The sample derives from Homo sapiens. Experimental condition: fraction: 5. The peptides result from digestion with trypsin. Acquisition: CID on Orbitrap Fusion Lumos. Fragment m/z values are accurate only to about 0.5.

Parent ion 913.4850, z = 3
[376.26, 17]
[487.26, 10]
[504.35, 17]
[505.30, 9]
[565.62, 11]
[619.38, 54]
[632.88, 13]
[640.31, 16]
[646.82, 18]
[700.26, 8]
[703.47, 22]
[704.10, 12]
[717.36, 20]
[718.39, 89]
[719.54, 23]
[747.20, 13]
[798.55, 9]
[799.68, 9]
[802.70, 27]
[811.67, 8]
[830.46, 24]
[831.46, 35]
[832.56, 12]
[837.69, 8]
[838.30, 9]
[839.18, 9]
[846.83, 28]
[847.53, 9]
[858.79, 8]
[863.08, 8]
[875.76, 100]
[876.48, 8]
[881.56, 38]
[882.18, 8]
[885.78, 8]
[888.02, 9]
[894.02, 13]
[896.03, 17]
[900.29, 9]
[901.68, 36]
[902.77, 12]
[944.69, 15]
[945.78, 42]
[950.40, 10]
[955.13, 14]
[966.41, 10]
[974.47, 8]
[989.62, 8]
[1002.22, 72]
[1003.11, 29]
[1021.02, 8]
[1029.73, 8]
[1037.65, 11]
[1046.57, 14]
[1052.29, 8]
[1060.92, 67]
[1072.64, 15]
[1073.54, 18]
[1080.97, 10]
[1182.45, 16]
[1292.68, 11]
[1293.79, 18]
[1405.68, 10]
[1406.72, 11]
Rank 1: [+229.1629]-DC[+57.0215]LVLNQGYLSEAGASLVDQK[+229.1629]
Conf.: 99%
Alternative assignments: none
Intensity explained: 55%
Backbone bonds with an ion: 14 of 20
Order not fixed by the main ion series: D1-V4, N6-Q7, G8-Y9, A15-S16
What each peak is:
- b14^2, 875.76
- y4, 718.39
- b17-H2O^2, 1002.22
- y18^2 or b18^2, 1060.92
- y3, 619.38
- y5, 831.46
- b13^2, 846.83
- b5, 830.46
- y4 M+1, 719.54
- b10^2, 703.47
- b4, 717.36
- y1, 376.26
- y2, 504.35
- b7, 1072.64
- y16^2, 955.13
- y8, 1046.57
- b11^2, 747.20
- y5 M+1, 832.56
- b9, 1292.68
- b10, 1405.68
- y2-NH3 or b2-H2O, 487.26
- b12^2, 811.67
- y7, 989.62